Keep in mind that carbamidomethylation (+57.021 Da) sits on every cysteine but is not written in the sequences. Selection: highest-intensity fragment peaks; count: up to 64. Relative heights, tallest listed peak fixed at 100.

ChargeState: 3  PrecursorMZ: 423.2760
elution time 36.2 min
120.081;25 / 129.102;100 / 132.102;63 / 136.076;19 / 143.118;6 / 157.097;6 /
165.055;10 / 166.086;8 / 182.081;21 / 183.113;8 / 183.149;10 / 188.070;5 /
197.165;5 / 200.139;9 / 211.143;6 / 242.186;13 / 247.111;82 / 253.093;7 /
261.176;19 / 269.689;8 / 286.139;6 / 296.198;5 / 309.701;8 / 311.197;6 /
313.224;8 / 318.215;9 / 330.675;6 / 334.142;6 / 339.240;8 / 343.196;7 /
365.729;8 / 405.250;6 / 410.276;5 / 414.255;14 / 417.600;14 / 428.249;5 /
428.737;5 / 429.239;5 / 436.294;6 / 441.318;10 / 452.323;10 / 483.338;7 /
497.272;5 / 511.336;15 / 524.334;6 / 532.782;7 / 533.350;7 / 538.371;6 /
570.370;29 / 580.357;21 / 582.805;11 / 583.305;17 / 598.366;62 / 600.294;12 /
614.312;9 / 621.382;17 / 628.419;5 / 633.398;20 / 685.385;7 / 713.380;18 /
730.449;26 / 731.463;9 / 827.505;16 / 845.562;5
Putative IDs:
* KALKPPPIKLY: 0.99
Theoretical neutral mass: 1266.8064 Da
Mass error: -0.2 ppm
Share of listed intensity explained: 29%
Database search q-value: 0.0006
Protein: X-ray repair cross-complementing protein 6 (XRCC6, P12956)
Residues the ladder does not order: K1-A2, P7-I8, K9-L10
Assigned peaks:
y1	182.081
y5	633.398
y6	730.449
y6^2+	365.729
y7	827.505
y7^2+	414.255
b2	200.139
b3	313.224
b4	441.318
b5	538.371
b5^2+	269.689
b6^2+	318.215
b8	845.562
y3-H2O	405.250
b2-NH3	183.113
b3-NH3	296.198
b5-NH3^2+	261.176
b6-NH3^2+	309.701
p-NH3^3+	417.600
internal LKP	339.240
internal ALKP	410.276
internal LKPP	436.294
internal PIKL	452.323
Imm-Y	136.076

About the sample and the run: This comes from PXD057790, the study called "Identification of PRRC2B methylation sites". The sample analysed here came from Homo sapiens. Anti-HA immunoprecipitation from HEK 293T cells; S-trap digestion with chymotrypsin, reduction and alkylation, Oasis HLB cleanup; nanoAcquity nanoLC on Q Exactive Plus, DDA Top10; Proteome Discoverer search for arginine methylation. Sample details: strain: HEK 293T; extract: chymotrypsin digest. The peptides come from proteins digested with chymotrypsin. Fragmentation was done with HCD.